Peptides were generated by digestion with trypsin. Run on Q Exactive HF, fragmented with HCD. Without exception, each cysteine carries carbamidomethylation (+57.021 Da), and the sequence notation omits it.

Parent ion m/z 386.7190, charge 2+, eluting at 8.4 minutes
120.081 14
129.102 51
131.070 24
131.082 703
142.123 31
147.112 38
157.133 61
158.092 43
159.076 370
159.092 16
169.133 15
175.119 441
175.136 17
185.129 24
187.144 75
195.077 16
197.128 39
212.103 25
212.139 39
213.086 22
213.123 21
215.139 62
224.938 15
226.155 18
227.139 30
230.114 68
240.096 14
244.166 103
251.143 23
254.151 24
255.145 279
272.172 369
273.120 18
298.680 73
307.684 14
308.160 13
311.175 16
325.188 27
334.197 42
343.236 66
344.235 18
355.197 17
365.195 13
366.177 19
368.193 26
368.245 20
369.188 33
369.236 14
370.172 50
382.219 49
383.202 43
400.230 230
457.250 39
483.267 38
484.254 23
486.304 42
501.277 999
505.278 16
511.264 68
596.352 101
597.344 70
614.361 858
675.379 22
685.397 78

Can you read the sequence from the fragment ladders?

The precursor ion (m/z 386.7190, charge 2+) has a neutral mass of 771.423 Da.

y ions, from the C-terminus, starting at water plus a proton (19.018):
y1 175.119: +156.101 = R
y2 272.172: +97.053 = P
y3 400.230: +128.058 = Q
y4 501.277: +101.047 = T
y5 614.361: +113.084 = L/I
y6 685.397: +71.036 = A
Going from the last y ion to the whole peptide (MH+): 87.03 = S

This spectrum was matched to SALTQPR, which has a computed mass of 771.424 Da. The ladders do not distinguish L from I.

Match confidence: almost certain
Fragment assignments: {"131.082": "a(2)", "157.133": "internal AL-CO", "158.092": "y(1)-NH3", "159.076": "b(2)", "175.119": "y(1)", "185.129": "internal AL", "187.144": "internal LT-CO", "197.128": "internal LT-H2O", "212.103": "internal TQ-H2O", "215.139": "internal LT", "230.114": "internal TQ", "244.166": "a(3)", "251.143": "y(4)²⁺", "254.151": "b(3)-H2O", "255.145": "y(2)-NH3", "272.172": "y(2)", "298.680": "y(5)-H2O²⁺", "307.684": "y(5)²⁺", "334.197": "y(6)-H2O²⁺", "355.197": "b(4)-H2O", "382.219": "y(3)-H2O", "383.202": "y(3)-NH3", "400.230": "y(3)", "483.267": "y(4)-H2O", "484.254": "y(4)-NH3", "501.277": "y(4)", "596.352": "y(5)-H2O", "614.361": "y(5)", "685.397": "y(6)"}